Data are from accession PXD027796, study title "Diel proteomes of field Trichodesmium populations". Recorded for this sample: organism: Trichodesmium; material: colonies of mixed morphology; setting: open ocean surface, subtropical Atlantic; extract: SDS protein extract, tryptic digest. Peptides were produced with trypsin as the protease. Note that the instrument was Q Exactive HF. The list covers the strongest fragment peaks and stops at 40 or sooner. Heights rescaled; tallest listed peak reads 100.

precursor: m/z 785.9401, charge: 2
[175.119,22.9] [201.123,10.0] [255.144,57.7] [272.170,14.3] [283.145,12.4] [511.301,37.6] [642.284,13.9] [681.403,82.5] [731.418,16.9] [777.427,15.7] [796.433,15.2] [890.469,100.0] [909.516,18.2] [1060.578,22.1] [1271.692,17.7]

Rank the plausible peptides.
{"SLGTFRLDGIPAAPR": "99%"}

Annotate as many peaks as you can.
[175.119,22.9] [y1] [201.123,10.0] [b2] [255.144,57.7] [y2-NH3] [272.170,14.3] [y2] [283.145,12.4] [none] [511.301,37.6] [y5] [642.284,13.9] [none] [681.403,82.5] [y7] [731.418,16.9] [none] [777.427,15.7] [precursor-NH3²⁺] [796.433,15.2] [y8] [890.469,100.0] [b8] [909.516,18.2] [y9] [1060.578,22.1] [b10] [1271.692,17.7] [none]

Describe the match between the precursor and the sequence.
From the calculated m/z, 785.9386, an error of +1.9 ppm follows.

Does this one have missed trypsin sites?
It contains 1, located after R6.

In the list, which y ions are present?
y1, y2, y5, y7, y8 and y9.